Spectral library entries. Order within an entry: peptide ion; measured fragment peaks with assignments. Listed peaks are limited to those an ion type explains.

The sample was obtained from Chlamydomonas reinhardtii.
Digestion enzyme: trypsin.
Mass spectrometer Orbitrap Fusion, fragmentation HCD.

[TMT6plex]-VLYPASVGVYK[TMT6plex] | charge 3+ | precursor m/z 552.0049
136.076 Th, 9 (Imm-Y)
141.103 Th, 2 (int. PA-CO)
157.098 Th, 3 (int. VG)
159.113 Th, 5 (int. SV-CO)
169.098 Th, 2 (int. PA)
187.108 Th, 3 (int. SV)
230.171 Th, 7 (whole tag)
238.119 Th, 15 (int. PAS-H2O)
244.130 Th, 4 (int. SVG)
256.130 Th, 4 (int. PAS)
270.174 Th, 3 (y2++)
329.239 Th, 6 (b1+)
376.276 Th, 34 (y1+)
442.324 Th, 20 (b2+)
539.341 Th, 100 (y2+)
577.393 Th, 5 (a3+)
605.388 Th, 89 (b3+)
638.409 Th, 18 (y3+)
695.431 Th, 71 (y4+)
702.441 Th, 2 (b4+)
745.484 Th, 3 (a5+)
773.479 Th, 25 (b5+)
794.501 Th, 5 (y5+)
832.517 Th, 4 (a6+)
842.500 Th, 33 (b6-H2O+)
860.511 Th, 34 (b6+)
881.532 Th, 6 (y6+)
941.567 Th, 2 (b7-H2O+)
959.579 Th, 3 (b7+)
1016.601 Th, 17 (b8+)
Match confidence: confident